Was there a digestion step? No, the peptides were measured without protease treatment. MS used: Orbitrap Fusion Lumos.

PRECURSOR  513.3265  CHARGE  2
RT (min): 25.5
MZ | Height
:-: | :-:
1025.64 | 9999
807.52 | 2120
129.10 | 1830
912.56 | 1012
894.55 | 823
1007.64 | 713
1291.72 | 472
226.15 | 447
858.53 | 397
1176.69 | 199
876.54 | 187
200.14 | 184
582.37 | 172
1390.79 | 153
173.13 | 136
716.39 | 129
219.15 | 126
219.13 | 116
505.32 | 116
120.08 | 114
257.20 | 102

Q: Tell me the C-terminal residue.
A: Leucine or isoleucine, L/I.

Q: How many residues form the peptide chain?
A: It has 9 residues.

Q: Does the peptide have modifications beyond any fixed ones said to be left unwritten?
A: No.

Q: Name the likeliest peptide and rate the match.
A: LPRKSPKSL, 99%

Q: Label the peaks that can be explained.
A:
219.13  y2
582.37  b5
807.52  b7
876.54  b8-H2O
894.55  b8
912.56  y8
1025.64  precursor